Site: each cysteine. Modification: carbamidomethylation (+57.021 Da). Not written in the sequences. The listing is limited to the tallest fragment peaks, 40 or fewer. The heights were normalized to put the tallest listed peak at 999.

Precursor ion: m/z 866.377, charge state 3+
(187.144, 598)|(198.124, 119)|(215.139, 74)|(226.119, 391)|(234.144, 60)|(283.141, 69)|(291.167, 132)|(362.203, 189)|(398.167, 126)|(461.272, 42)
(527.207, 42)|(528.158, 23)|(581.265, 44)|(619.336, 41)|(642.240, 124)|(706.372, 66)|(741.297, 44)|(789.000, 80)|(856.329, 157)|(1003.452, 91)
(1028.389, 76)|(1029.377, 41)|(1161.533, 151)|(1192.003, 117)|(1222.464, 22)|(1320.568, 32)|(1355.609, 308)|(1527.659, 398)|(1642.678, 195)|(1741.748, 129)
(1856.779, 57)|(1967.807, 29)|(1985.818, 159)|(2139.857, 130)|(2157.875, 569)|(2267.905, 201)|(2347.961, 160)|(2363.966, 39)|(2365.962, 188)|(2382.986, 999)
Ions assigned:
2382.986 → y_24
187.144 → a_2
2157.875 → y_22
1527.659 → y_16
226.119 → internal-PQ
1355.609 → y_14
2267.905 → y_23-H2O
1642.678 → y_17
362.203 → y_4
2365.962 → y_24-NH3
1985.818 → y_20
1161.533 → y_12
291.167 → y_3
2139.857 → y_22-H2O
1741.748 → y_18
398.167 → internal-PQGD
642.240 → internal-PQGDED
198.124 → internal-PQ-CO
1192.003 → y_24^2
1003.452 → y_10
215.139 → b_2
283.141 → internal-PQG
706.372 → y_8
234.144 → y_2
1856.779 → y_19
581.265 → y_12^2
527.207 → internal-PQGDE
461.272 → y_5
619.336 → y_7
2363.966 → b_24
1967.807 → y_20-H2O
ID: TIPQGDEDVDGN(deam)GHGTHCSGTVAGSK [98%]
Chemical formula: C103H161N33O44S; Monoisotopic mass: 2596.1096 Da; Bond coverage: 16 of 25; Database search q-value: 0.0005; From protein: Cerevisin (BJF96_g5295, L7W2D0); Location: 214-239; Stretches of unproven order: T1-I2, P3-Q4, G5-D6, G11-N12, G13-H14, G15-T16, H17-C18, G20-T21, S25-K26

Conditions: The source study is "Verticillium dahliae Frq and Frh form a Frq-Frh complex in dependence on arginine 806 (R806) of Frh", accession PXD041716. Species: Verticillium dahliae JR2. The sample: strain: JR2; material: mycelium; medium: simulated xylem medium; time: 2 days; extract: GFP pull-down eluate. Protein digestion was performed with trypsin. Spectra were acquired on Q Exactive HF. The software merged each recognised isotope cluster into one peak at charge 1.